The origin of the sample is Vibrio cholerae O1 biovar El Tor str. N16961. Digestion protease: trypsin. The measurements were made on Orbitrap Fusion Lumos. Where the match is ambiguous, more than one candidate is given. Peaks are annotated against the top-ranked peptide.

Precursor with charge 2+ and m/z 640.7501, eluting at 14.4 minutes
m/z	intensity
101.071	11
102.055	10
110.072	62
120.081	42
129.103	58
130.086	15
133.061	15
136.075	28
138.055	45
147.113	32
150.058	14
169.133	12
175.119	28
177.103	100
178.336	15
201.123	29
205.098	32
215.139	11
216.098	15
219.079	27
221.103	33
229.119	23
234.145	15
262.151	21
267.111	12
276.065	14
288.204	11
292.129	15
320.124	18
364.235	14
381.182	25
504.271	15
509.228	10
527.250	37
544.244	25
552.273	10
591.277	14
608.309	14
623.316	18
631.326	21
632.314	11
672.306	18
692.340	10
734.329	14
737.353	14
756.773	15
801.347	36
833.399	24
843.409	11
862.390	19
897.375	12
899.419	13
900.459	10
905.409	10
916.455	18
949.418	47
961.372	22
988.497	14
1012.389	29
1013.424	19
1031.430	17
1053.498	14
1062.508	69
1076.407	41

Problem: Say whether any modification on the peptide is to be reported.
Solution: Yes, namely carbamidomethylation on C4 and oxidation on M8.

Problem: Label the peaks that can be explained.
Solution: 147.113 y1, 234.145 y2, 381.182 y3, 544.244 y4, 672.306 y5, 801.347 y6, 961.372 y7, 1076.407 y8, 205.098 b2, 320.124 b3, 129.103 y1-18, 130.086 y1-17, 608.309 y5-64, 737.353 y6-64, 897.375 y7-64, 177.103 a2, 292.129 a3, 101.071 imm. Q, 102.055 imm. E, 120.081 imm. F, 136.075 imm. Y

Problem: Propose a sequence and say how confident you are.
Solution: GFDC(cam)EQYM(ox)SK
Estimated probability: 0.99

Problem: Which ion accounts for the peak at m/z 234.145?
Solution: m/z 234.145, ion y2, the last 2 residues (SK), charge 1+.

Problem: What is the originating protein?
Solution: 3-oxoacyl-[acyl-carrier-protein] synthase 2 (fabF, Q9KQH9), residues 56 to 65.

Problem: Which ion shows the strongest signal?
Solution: At m/z 177.103: a2, corresponding to the first 2 residues (GF), charge 1+, minus CO.